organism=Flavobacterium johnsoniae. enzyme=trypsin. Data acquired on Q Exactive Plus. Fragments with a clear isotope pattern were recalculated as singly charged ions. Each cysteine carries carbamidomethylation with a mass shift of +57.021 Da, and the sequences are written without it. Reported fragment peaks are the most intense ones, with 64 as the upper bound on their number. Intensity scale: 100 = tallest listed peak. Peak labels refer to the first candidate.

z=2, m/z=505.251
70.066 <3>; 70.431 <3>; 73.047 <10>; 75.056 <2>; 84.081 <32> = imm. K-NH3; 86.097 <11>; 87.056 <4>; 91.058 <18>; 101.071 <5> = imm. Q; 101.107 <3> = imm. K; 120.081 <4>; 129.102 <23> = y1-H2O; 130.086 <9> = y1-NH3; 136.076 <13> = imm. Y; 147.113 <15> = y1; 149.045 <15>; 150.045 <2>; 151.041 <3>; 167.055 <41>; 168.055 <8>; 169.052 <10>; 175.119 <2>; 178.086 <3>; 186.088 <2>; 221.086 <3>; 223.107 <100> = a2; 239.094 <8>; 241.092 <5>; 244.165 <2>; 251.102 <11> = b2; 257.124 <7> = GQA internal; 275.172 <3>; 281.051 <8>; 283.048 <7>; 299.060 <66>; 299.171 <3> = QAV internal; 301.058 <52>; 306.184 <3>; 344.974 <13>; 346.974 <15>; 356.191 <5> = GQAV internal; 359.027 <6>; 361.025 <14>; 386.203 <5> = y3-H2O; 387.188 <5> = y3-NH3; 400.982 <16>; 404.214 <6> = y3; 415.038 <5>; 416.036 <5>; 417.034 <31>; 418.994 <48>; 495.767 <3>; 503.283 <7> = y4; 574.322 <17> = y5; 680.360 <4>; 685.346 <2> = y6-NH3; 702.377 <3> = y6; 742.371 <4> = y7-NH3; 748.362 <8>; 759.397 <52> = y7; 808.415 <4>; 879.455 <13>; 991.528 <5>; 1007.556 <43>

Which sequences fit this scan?
SYGQAVQEK
Reliability: confident